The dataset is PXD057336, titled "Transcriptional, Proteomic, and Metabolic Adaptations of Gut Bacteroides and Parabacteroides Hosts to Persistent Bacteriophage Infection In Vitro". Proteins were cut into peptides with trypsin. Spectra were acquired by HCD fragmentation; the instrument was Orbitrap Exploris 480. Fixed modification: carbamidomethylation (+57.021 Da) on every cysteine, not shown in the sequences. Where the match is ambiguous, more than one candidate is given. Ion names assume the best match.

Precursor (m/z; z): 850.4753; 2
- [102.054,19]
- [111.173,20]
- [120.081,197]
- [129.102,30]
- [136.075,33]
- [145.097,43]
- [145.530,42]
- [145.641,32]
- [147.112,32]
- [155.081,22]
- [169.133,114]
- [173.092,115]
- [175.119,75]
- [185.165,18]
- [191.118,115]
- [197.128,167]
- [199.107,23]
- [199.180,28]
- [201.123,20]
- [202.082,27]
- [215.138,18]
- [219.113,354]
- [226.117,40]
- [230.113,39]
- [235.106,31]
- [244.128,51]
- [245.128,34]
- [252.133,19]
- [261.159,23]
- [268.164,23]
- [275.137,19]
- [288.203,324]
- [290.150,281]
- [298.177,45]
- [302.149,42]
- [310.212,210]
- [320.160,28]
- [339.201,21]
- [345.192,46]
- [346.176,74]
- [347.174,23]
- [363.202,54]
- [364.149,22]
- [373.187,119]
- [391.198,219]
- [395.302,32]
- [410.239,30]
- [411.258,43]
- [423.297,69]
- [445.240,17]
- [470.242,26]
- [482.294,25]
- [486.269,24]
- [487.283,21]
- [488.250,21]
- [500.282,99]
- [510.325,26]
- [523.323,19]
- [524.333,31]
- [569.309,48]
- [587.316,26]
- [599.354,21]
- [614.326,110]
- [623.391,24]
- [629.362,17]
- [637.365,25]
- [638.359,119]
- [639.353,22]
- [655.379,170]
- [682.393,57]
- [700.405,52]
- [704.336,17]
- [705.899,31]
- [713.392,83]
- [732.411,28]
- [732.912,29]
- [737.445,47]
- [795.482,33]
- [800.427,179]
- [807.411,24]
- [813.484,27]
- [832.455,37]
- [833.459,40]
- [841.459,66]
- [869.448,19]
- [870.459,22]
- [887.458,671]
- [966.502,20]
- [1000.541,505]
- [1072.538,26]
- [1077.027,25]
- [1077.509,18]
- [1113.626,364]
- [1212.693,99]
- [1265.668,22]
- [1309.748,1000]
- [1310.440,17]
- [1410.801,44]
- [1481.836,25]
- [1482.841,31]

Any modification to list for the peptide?
None to report.

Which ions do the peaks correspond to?
120.08 F immonium
145.10 AT-CO internal
155.08 AT-H2O internal
169.13 PV-CO internal
173.09 AT internal
175.12 y1
191.12 a2
197.13 PV internal
199.11 TP internal
201.12 IS internal
219.11 b2
226.12 AAT-H2O internal
244.13 AAT internal
288.20 y2
290.15 b3
298.18 TPV internal
310.21 PVL internal
363.20 a4
373.19 b4-H2O
391.20 b4
411.26 TPVL internal
423.30 PVLI internal
470.24 b5-H2O
488.25 b5
500.28 y4
510.33 PVLIS internal
569.31 b6-H2O
587.32 b6
614.33 y5
655.38 y12^2+
682.39 b7-H2O
700.41 b7
705.90 y13^2+
713.39 y6
732.41 y14-H2O^2+
732.91 y14-NH3^2+
795.48 b8-H2O
800.43 y7
813.48 b8
841.46 prec-H2O^2+
869.45 y8-H2O
887.46 y8
1000.54 y9
1113.63 y10
1212.69 y11
1309.75 y12
1410.80 y13
1481.84 y14
1482.84 y14 13C

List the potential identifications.
  FAATPVLISSVNPDIR (0.99)

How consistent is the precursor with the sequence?
Using the theoretical m/z of 850.4725, one obtains an error of +3.3 ppm.

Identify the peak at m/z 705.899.
m/z 705.899 is assigned as y13^2+, that is, the last 13 residues (TPVLISSVNPDIR), charge 2+.

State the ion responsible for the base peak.
m/z 1309.748 is due to y12, that is, the last 12 residues (PVLISSVNPDIR), charge 1+.